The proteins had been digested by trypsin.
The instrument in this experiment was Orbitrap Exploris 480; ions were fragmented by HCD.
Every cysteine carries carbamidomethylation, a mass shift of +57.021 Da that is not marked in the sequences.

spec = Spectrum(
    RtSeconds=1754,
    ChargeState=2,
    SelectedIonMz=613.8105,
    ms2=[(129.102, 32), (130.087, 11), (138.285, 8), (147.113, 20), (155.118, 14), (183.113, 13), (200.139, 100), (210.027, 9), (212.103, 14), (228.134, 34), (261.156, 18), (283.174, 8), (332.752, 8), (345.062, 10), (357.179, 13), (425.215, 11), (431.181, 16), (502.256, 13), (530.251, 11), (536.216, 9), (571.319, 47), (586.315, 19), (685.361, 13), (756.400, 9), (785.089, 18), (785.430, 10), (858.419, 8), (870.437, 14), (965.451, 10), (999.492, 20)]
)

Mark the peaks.
129.102 y1-H2O; 130.087 y1-NH3; 147.113 y1; 200.139 a2; 212.103 internal NP; 228.134 b2; 261.156 y2; 357.179 b3; 425.215 internal NPNV; 571.319 y5; 685.361 y6; 756.400 y7; 870.437 y8; 999.492 y9

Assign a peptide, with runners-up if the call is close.
NLENANPNVNK
Certainty: confident, 99%

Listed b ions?
b2 and b3.

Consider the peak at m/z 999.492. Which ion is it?
Identity of m/z 999.492: y9 - the last 9 residues (ENANPNVNK), charge 1+.